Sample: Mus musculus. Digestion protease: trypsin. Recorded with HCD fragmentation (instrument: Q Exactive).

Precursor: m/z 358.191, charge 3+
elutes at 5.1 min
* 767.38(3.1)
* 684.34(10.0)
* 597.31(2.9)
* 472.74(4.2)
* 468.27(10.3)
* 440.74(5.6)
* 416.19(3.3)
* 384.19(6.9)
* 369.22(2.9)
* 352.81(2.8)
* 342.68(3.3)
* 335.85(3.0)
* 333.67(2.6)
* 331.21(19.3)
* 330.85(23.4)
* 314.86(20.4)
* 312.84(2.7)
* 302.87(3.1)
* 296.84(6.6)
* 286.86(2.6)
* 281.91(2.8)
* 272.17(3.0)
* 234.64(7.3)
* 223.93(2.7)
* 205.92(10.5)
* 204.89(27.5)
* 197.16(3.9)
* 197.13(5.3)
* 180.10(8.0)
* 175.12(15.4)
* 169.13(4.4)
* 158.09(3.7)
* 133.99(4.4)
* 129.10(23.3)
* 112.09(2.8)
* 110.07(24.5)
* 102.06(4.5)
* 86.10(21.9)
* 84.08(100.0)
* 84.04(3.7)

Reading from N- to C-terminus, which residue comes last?
That is arginine (R).

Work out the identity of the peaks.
[(175.12, "y1 +R"), (331.21, "y3 +GV"), (468.27, "y4 +H"), (234.64, "y4^2+"), (597.31, "y5 +E"), (684.34, "y6 +S"), (342.68, "y6^2+"), (416.19, "y7^2+ +M[Oxidation]"), (472.74, "y8^2+ +L"), (158.09, "y1-NH3"), (333.67, "y6-H2O^2+"), (767.38, "y7-CH4SO"), (384.19, "y7-CH4SO^2+"), (440.74, "y8-CH4SO^2+"), (84.04, "immonium E-H2O"), (84.08, "immonium K-NH3"), (86.10, "immonium L/I"), (102.06, "immonium E"), (110.07, "immonium H"), (112.09, "immonium R-NH3")]

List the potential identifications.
{"KLM[Oxidation]SEHGVR": "99%"}

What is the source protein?
Succinate--CoA ligase [GDP-forming] subunit beta, mitochondrial (Suclg2, Q9Z2I8), residues 48 to 56.

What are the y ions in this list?
y1, y3, y4, y5, y6, y7 and y8.

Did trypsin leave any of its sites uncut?
Yes, 1; the enzyme did not cut after K1.